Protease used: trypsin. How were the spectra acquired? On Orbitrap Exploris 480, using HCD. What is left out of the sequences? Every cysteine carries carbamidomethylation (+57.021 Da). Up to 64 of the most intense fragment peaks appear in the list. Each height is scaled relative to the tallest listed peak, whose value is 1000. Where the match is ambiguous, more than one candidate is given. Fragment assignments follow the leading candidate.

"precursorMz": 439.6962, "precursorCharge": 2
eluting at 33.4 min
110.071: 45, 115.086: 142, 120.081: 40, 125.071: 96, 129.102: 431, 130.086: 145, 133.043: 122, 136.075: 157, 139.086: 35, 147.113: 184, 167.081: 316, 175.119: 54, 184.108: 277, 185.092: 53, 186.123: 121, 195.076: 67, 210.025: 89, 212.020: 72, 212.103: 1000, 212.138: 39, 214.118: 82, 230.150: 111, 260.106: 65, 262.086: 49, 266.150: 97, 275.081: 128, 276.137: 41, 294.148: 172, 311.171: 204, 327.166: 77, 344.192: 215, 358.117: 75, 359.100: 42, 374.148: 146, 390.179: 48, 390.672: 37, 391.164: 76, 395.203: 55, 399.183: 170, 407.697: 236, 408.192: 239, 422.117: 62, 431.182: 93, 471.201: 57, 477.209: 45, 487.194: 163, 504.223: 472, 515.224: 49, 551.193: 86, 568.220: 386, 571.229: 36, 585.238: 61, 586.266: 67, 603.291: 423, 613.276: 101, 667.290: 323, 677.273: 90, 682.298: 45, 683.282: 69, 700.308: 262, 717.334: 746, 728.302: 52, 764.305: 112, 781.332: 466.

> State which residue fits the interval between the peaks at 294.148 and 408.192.
The match is asparagine (N): gap 114.044, residue mass 114.043.

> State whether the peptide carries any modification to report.
Yes. What should be reported: oxidation on M6.

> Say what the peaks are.
y1 +K at 147.113 | y2 +M[Oxidation] at 294.148 | y3 +N at 408.192 | y4 +C at 568.220 | y5 +V at 667.290 | y6 +N at 781.332 | b2 +PN at 212.103 | b3 +V at 311.171 | b4 +C at 471.201 | b5 +N at 585.238 | y1-H2O at 129.102 | y1-NH3 at 130.086 | y2-CH4SO at 230.150 | y2-H2O at 276.137 | y3-CH4SO at 344.192 | y3-H2O at 390.179 | y4-CH4SO at 504.223 | y4-NH3 at 551.193 | y5-CH4SO at 603.291 | y6-CH4SO at 717.334 | y6-NH3 at 764.305 | b2-NH3 at 195.076 | a2 at 184.108 | precursor-CH4SO++ at 407.697 | precursor-NH3++ at 431.182 | internal-NVC at 374.148 | internal-CNM[Oxidation] at 422.117 | immonium C(cam) at 133.043

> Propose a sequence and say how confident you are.
PNVCNM[Oxidation]K (99%)

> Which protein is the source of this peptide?
Napin-1A (P24565, Brassica napus), residues 90 to 96; the same sequence is also encoded elsewhere (other genes: 3).

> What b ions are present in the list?
b2, b3, b4 and b5.

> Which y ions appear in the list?
y1, y2, y3, y4, y5 and y6.

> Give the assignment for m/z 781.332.
The signal at m/z 781.332 is annotated y6: the last 6 residues (NVCNMK), charge 1+.